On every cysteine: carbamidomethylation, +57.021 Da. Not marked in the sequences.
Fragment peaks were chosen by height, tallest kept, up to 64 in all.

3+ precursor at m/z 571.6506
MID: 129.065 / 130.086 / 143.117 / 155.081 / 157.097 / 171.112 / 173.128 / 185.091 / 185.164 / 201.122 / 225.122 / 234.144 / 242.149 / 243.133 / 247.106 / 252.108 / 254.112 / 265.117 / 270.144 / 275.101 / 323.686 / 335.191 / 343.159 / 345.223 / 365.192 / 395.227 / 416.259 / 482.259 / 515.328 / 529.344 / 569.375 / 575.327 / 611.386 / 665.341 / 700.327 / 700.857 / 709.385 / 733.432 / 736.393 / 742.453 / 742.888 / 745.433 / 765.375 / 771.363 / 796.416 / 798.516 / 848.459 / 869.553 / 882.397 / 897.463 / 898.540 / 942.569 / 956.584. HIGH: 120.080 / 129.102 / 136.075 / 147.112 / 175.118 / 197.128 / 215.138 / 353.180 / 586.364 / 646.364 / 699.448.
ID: HNIPIAVATSSAGVTFK
P(correct): 99%
Next best: none in contention
Formula: C77H125N21O23 | Calculated mass: 1711.9257 Da | Precursor mass error: +2.5 ppm | Explained intensity: 26% | Bonds covered: 10 of 16 | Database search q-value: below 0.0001 | Protein: Pseudouridine-5'-phosphatase (PUDP, A0A671YEZ5) | Residues: 108-124
Assignments: 147.112: y1, 395.227: y3, 709.385: y7, 796.416: y8, 897.463: y9, 252.108: b2, 365.192: b3, 575.327: b5, 646.364: b6, 323.686: b6++, 745.433: b7, 129.102: y1-H2O, 130.086: y1-NH3, 242.149: int. AVA, 120.080: imm. F

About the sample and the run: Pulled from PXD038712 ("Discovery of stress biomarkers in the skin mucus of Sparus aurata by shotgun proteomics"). Species of origin: Sparus aurata. Conditions of this sample: material: skin mucus; treatment: hypoxia. Peptides were generated by digestion with trypsin. Measurements were performed with Q Exactive as the instrument.